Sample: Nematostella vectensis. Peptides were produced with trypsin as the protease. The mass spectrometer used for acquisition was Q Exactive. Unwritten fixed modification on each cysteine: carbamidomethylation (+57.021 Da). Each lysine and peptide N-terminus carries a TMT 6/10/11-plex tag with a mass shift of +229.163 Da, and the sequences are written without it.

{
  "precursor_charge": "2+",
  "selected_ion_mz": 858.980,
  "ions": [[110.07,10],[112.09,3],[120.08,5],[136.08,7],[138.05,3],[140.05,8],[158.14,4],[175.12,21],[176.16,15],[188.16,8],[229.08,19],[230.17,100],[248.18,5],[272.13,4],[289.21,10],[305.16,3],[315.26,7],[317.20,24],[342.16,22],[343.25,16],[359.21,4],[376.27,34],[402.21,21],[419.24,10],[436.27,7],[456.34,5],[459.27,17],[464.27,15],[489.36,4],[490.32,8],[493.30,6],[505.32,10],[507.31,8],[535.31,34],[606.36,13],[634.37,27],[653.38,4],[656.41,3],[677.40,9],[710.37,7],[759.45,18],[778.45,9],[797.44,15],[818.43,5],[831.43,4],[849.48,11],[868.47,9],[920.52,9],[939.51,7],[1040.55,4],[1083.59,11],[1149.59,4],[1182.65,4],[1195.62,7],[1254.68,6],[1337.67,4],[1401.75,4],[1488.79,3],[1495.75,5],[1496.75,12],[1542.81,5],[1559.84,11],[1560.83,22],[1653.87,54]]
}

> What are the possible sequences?
SFAVYAATATEK (99%)

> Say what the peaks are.
120.08,immonium F
136.08,immonium Y
230.17,intact tag
289.21,a(1)
317.20,b(1)
376.27,y(1)
436.27,a(2)
464.27,b(2)
505.32,y(2)
507.31,a(3)
535.31,b(3)
606.36,y(3)
634.37,b(4)
677.40,y(4)
778.45,y(5)
797.44,b(5)
849.48,y(6)
868.47,b(6)
920.52,y(7)
939.51,b(7)
1040.55,b(8)
1083.59,y(8)
1182.65,y(9)

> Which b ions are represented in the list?
b1, b2, b3, b4, b5, b6, b7 and b8.

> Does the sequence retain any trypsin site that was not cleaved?
It has none.

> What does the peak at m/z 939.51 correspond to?
Ion: b(7). m/z: 939.51. Corresponds to the first 7 residues (SFAVYAA), charge 1+.